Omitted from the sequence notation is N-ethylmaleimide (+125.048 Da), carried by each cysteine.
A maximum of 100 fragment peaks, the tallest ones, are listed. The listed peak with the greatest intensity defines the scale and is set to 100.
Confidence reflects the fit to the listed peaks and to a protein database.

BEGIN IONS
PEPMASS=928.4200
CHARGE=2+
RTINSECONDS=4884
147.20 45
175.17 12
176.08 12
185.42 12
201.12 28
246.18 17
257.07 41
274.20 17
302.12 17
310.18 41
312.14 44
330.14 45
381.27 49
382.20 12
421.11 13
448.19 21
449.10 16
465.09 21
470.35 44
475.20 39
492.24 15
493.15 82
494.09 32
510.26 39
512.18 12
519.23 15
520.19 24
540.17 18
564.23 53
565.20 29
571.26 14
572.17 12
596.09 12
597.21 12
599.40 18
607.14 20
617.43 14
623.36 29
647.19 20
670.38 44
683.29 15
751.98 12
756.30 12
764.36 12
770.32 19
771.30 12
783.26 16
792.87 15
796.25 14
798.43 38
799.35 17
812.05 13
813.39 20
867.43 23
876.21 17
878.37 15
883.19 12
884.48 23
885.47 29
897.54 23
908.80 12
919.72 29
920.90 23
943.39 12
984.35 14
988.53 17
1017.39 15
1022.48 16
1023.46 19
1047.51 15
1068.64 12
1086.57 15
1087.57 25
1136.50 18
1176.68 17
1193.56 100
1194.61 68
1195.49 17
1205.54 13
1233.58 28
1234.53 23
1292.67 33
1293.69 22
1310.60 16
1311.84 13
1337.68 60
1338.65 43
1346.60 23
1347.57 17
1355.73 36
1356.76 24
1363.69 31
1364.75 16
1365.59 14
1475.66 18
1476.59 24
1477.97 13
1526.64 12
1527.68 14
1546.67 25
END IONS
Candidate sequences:
1. CTYAVGNHDFIEAYK	0.99
PTMs: only the fixed ones
Formula: C84H118N20O26S
Calculated monoisotopic mass: 1854.8247 Da
Precursor mass error: +0.4 ppm
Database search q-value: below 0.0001
Order not shown by the fragments: C1-T2
Identified fragments: 147.20 (y1); 201.12 (a1); 302.12 (a2); 310.18 (y2); 312.14 (b2-H2O); 330.14 (b2); 381.27 (y3); 382.20 (y3 isotope); 475.20 (b3-H2O); 492.24 (y4-H2O); 493.15 (b3); 494.09 (b3 isotope); 510.26 (y4); 564.23 (b4); 623.36 (y5); 770.32 (y6); 771.30 (y6 isotope); 867.43 (y7-H2O); 885.47 (y7); 919.72 (prec-H2O^2+); 943.39 (a8); 1022.48 (y8); 1086.57 (b9); 1136.50 (y9); 1193.56 (y10); 1194.61 (y10 isotope); 1205.54 (a10); 1233.58 (b10); 1234.53 (b10 isotope); 1292.67 (y11); 1293.69 (y11 isotope); 1346.60 (b11); 1347.57 (b11 isotope); 1363.69 (y12); 1364.75 (y12 isotope); 1475.66 (b12); 1526.64 (y13); 1527.68 (y13 isotope); 1546.67 (b13)

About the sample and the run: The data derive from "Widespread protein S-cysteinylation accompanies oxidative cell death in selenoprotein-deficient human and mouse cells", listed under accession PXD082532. The study's record names Homo sapiens and Mus musculus. Sample conditions: extract: in-gel tryptic digest. Protein digestion was performed with trypsin. Instrument and fragmentation method: Orbitrap Fusion Lumos, HCD. Expect fragment mass errors of up to 0.5 m/z.